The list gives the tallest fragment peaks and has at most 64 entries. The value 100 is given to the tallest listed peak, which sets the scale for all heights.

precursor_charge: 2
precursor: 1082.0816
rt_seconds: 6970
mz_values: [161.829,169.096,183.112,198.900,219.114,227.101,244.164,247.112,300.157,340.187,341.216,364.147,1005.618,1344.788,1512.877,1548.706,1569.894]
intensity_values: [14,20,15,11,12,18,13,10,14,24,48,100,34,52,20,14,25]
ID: TFDMVGPAPELPVILGANPPK
Chance of being right: 0.90
Precursor error: +1.9 ppm | Explained intensity: 80% | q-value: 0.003 | Observed mass: 2162.149 Da | Residues the ladder does not order: T1-D3, M4-V5, P7-A8, P9-L11, P12-N18, P20-K21
Peaks accounted for:
244.16	y(2)
341.22	y(3)
1005.62	y(10)
1344.79	y(13)
1512.88	y(15)
1569.89	y(16)
364.15	b(3)
169.10	int. PA
227.10	int. PE
340.19	int. PEL

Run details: Multi-omics study (metagenomics, metatranscriptomics, metabolomics and metaproteomics) of fecal microbiomes from people with Parkinson's disease, people with idiopathic REM sleep behaviour disorder (a prodrome of Parkinson's disease) and healthy controls. These runs are label-free metaproteomics of stool samples, aimed at functional differences of the gut microbiome between the groups. The sample: organism: human gut metagenome; material: feces. The proteins were cleaved with trypsin. Instrument of acquisition: Q Exactive HF.